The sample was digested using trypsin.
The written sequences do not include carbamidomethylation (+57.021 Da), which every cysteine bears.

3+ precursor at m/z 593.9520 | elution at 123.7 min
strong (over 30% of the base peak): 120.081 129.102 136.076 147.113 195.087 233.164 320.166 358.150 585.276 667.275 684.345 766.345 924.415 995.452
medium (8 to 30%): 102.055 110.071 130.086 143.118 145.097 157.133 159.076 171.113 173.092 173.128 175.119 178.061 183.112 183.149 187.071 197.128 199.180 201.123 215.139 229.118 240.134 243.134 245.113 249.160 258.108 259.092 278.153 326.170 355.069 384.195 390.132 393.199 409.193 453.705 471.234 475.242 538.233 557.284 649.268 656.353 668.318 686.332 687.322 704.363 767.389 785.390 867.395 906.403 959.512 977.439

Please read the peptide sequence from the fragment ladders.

From precursor m/z 593.9520 and charge 3+, the neutral mass comes to 1778.834 Da.

Here is the y series, read from the C-terminus and starting from water plus a proton (19.018):
y1 147.113: +128.095 = K
y2 278.153: +131.040 = M
y3 409.193: +131.040 = M
y4 538.233: +129.040 = E
y5 667.275: +129.042 = E
y6 766.345: +99.070 = V
y7 867.395: +101.050 = T
y8 924.415: +57.020 = G
y9 995.452: +71.037 = A
Difference between MH+ and the last y ion: 784.39 = an unassigned stretch

b ladder, starting at 1.007 for a proton, read from the N-terminus:
b2 195.087: +194.080 = a gap (could be G + H, in either order)
b3 358.150: +163.063 = Y
b4 471.234: +113.084 = L/I
b5 585.276: +114.042 = N
b6 684.345: +99.069 = V
b7 785.390: +101.045 = T

That gives [194.080 Da]YLNVTAGTVEEMMK; these steps do not settle the rest. Leu and Ile weigh the same, so both are written L.

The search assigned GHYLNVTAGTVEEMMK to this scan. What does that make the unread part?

The gap of 194.080 is GH, calculated 194.080.
Total: 1778.833 Da calculated, 1778.834 Da from the precursor.

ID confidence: 0.99
Annotation:
mz,ion
147.113,y1
278.153,y2
409.193,y3
538.233,y4
667.275,y5
766.345,y6
867.395,y7
924.415,y8
995.452,y9
195.087,b2
358.150,b3
471.234,b4
585.276,b5
684.345,b6
785.390,b7
393.199,b7++
557.284,b11++
686.332,b13++
129.102,y1-H2O
130.086,y1-NH3
649.268,y5-H2O
906.403,y8-H2O
453.705,y8-H2O++
977.439,y9-H2O
767.389,b7-H2O
384.195,b7-H2O++
656.353,a6
145.097,int(TA-CO)
159.076,int(GT)
173.092,int(TA)
173.128,int(VT-CO)
183.112,int(VT-H2O)
201.123,int(VT)
229.118,int(VE)
259.092,int(EE)
390.132,int(EEM)
102.055,imm(E)
110.071,imm(H)
136.076,imm(Y)